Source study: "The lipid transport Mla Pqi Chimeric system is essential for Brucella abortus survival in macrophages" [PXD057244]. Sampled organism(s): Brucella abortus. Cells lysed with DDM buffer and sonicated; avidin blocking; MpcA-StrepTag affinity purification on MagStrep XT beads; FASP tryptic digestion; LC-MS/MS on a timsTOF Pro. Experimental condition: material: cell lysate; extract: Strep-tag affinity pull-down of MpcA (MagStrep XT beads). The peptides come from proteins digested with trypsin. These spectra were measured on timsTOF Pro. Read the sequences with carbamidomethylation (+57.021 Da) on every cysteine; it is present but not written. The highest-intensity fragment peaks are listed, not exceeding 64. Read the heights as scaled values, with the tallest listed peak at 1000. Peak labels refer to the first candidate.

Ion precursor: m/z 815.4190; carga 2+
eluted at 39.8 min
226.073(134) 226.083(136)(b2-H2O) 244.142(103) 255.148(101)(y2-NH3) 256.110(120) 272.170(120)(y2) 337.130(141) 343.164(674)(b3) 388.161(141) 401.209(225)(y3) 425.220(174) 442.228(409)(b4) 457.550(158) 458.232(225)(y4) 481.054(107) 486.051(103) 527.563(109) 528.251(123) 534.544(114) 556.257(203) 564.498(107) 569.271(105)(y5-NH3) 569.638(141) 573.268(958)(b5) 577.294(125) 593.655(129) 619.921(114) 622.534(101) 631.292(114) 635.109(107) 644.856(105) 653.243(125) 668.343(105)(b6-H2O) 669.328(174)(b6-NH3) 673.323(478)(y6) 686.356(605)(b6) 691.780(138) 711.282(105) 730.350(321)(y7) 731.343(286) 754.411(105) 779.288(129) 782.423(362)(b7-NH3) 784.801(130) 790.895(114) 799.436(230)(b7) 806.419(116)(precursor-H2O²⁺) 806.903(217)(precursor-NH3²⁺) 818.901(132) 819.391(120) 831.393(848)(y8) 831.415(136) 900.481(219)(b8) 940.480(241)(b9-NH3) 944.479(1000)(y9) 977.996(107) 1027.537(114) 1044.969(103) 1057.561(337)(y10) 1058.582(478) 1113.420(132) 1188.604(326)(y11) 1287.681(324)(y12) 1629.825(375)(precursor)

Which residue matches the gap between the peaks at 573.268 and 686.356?
Observed difference: 113.088. Matching residue: leucine or isoleucine (L/I). Residue mass: 113.084.

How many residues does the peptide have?
It has 15 residues.

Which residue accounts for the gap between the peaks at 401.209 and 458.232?
That is a gap of 57.023, so it matches glycine (G) (residue mass 57.021).

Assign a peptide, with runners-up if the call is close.
ENVVMILTGSQGEPR (confidence 99%)

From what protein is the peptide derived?
Metallo-beta-lactamase family protein (BruAb1_0831, Q57DT6), residues 295 to 309.

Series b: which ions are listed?
b3, b4, b5, b6, b7 and b8.